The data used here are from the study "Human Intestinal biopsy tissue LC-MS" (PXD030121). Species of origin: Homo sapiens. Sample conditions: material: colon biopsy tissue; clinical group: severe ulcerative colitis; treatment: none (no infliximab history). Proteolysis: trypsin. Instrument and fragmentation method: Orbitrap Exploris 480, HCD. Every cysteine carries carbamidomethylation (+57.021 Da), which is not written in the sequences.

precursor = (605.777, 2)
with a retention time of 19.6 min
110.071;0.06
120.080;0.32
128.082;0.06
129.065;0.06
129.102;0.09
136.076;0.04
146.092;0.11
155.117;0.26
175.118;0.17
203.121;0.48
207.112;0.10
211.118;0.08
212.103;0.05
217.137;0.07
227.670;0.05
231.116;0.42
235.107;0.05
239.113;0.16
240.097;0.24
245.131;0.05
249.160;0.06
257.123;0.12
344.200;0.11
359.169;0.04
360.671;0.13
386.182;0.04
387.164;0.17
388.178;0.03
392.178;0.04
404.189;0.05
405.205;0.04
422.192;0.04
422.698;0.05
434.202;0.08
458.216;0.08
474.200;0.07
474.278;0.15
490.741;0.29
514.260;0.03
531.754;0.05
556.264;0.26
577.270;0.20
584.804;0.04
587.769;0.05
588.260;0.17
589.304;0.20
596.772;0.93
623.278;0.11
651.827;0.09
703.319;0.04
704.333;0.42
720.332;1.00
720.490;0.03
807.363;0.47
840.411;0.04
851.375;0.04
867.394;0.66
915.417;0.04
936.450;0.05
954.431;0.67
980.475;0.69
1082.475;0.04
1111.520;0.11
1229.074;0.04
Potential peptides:
- QQFSPSMTER: 99%
Calculated mass: 1209.5448 Da; Bond coverage: 6 of 9; Protein's organism: Homo sapiens; Precursor neutral mass: 1209.539 Da
Annotation:
imm F: 120.080
y1: 175.118
internal FS-CO: 207.112
internal FS: 235.107
b2-H2O: 239.113
b2-NH3: 240.097
b2: 257.123
y6++: 360.671
b3-H2O: 386.182
b3-NH3: 387.164
y3-NH3: 388.178
b3: 404.189
y3: 405.205
b4-NH3: 474.200
precursor-H2O++: 596.772
y5: 623.278
y6: 720.332
y7: 807.363
y8: 954.431